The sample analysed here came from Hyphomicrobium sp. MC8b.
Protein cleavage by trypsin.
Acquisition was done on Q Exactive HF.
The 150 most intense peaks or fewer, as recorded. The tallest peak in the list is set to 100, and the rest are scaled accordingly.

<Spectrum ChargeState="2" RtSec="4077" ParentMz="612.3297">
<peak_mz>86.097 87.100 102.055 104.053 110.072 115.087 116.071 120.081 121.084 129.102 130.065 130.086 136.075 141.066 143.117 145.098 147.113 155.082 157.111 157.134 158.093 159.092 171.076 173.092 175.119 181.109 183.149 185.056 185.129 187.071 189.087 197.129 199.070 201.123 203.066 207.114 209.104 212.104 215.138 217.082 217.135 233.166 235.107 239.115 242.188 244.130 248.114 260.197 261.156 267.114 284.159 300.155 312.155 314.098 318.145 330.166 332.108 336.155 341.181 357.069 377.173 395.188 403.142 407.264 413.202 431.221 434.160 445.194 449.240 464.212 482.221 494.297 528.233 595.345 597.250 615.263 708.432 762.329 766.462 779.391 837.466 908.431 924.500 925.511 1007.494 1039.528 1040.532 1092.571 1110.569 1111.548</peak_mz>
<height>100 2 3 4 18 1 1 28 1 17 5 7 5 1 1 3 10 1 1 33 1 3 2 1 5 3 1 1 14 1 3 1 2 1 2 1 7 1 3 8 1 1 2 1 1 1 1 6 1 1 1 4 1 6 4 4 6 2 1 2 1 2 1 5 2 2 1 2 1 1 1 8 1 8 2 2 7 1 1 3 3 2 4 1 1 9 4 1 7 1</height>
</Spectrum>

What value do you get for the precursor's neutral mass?
Evaluating 2 × (m/z − 1.00728) gives 1222.645 Da.

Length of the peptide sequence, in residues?
The peptide is 11 residues long.

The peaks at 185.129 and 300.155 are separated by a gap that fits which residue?
It works out to 115.026, which fits aspartate (D) (residue mass 115.027).

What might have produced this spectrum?
IADSELTSFIK
Reliability: 99%

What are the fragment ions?
147.113: y1, 260.197: y2, 407.264: y3, 494.297: y4, 595.345: y5, 708.432: y6, 837.466: y7, 924.500: y8, 1039.528: y9, 1110.569: y10, 185.129: b2, 300.155: b3, 129.102: y1-18, 130.086: y1-17, 242.188: y2-18, 157.134: a2, 171.076: TS-18 internal, 185.056: DS-18 internal, 187.071: AD internal, 189.087: TS internal, 197.129: LT-18 internal, 199.070: SE-18 internal, 203.066: DS internal, 207.114: SF-28 internal, 215.138: LT internal, 217.082: SE internal, 235.107: SF internal, 312.155: SEL-18 internal, 314.098: DSE-18 internal, 318.145: TSF-18 internal, 330.166: SEL internal, 332.108: DSE internal, 336.155: TSF internal, 445.194: DSEL internal, 449.240: LTSF internal, 86.097: Imm-L/I, 102.055: Imm-E, 120.081: Imm-F, 87.100: Imm-L/I isotope, 121.084: Imm-F isotope, 925.511: y8 isotope, 1040.532: y9 isotope

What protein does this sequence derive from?
30S ribosomal protein S1 (SAMN04488557_0384, A0A1I7MV01, Hyphomicrobium facile), residues 481 to 491.

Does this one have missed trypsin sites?
None were missed.

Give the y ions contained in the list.
y1, y2, y3, y4, y5, y6, y7, y8, y9 and y10.

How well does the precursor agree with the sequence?
The error is +0.3 ppm, given a calculated m/z of 612.3295.